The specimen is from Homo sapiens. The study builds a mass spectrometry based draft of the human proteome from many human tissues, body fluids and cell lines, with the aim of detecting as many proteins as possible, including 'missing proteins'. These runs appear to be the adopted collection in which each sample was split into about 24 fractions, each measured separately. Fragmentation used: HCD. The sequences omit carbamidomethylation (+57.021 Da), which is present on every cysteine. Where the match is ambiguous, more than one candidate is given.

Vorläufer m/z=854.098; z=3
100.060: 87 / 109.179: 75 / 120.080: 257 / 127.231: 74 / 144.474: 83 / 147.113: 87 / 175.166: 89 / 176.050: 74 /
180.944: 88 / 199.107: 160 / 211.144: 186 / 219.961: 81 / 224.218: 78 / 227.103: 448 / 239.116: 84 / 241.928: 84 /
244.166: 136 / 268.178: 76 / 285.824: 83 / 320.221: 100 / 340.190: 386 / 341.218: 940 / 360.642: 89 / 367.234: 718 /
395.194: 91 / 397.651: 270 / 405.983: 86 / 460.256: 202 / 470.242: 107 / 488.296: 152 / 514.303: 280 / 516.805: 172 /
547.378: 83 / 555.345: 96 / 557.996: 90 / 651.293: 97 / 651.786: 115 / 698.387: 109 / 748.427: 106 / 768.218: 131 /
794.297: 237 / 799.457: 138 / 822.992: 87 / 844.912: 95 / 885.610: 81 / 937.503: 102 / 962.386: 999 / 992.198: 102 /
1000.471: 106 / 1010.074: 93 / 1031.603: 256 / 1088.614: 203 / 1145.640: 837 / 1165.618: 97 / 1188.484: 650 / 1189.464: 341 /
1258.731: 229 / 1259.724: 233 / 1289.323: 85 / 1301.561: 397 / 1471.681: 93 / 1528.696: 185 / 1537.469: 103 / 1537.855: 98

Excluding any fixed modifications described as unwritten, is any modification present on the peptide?
Yes, it bears acetylation on the N-terminus.

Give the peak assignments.
imm(F): 120.080
y1: 147.113
y2: 244.166
internal-PEL: 340.190
y3: 341.218
internal-PAPE: 395.194
y4: 488.296
b11^2: 651.786
y6: 748.427
y15^2: 799.457
y9: 1031.603
y10: 1088.614
y11: 1145.640
b10: 1189.464
y12: 1258.731
y12 M+1: 1259.724

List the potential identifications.
(+42.01)-HTCPPCPAPELLGGPSVFLFPPK
How sure: 0.99
Also possible: none found

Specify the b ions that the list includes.
b10 and b11.

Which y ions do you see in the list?
y1, y2, y3, y4, y6, y9, y10, y11, y12 and y15.